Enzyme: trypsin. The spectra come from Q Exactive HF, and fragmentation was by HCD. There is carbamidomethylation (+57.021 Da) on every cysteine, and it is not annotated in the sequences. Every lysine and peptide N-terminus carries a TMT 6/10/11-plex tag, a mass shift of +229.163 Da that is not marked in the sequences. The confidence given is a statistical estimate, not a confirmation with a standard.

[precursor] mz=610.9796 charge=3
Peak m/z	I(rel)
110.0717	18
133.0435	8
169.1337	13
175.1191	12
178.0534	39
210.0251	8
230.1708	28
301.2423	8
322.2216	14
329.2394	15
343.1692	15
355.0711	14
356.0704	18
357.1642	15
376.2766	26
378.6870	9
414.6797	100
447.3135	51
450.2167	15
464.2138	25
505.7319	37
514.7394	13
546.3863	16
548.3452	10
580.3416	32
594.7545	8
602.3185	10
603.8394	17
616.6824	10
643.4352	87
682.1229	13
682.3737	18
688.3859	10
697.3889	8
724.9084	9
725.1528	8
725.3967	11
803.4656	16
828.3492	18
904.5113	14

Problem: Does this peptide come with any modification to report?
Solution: No, there is none to report.

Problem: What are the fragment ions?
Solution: 110.0717 H immonium | 133.0435 C(cam) immonium | 230.1708 whole tag | 322.2216 y4^2 | 357.1642 b4^2 | 376.2766 y1 | 414.6797 b5^2 | 447.3135 y2 | 464.2138 b6^2 | 505.7319 b7-H2O^2 | 514.7394 b7^2 | 546.3863 y3 | 594.7545 b8^2 | 643.4352 y4 | 803.4656 y5 | 828.3492 b5 | 904.5113 y6

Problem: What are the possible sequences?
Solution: ECGHDVTCPVAK (almost certain, 99%)

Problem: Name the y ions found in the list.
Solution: y1, y2, y3, y4, y5 and y6.

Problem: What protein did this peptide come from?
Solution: Gamma-tubulin complex component (Tubgcp2, A6HXD6), residues 462 to 473 (not unique: other genes encoding it, 1).